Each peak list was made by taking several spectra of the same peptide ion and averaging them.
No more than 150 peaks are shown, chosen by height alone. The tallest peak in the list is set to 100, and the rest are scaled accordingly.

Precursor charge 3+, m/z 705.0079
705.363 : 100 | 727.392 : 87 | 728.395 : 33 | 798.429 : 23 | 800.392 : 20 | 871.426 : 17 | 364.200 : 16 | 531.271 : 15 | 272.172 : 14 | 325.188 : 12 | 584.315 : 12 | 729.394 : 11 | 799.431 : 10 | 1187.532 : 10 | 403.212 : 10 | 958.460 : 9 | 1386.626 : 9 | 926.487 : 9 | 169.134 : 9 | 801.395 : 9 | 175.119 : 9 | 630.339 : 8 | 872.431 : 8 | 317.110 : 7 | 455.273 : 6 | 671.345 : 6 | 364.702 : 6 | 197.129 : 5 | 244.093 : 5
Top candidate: NRLAESEASNDQAPVQMPR, firm
Modified residues: none
Cleavages seen: 14 of 18
From protein: Z-ring associated protein G (zapG, P0ADW3)
Residues the ladder does not order: N1-A4, N10-D11
Interpreted peaks:
169.134  int PV-CO
175.119  y1
197.129  int PV
244.093  int DQ
272.172  y2
317.110  int SND
325.188  int PVQ
364.200  y6++
364.702  y6++ isotope
403.212  y3
455.273  b4
531.271  y4
584.315  b5
630.339  y5
671.345  b6
727.392  y6
728.395  y6 isotope
729.394  y6 2nd isotope
798.429  y7
799.431  y7 isotope
800.392  b7
801.395  b7 isotope
871.426  b8
872.431  b8 isotope
926.487  y8
958.460  b9
1187.532  b11
1386.626  b13

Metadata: The origin of the sample is Escherichia coli. MS/MS fragmentation: HCD.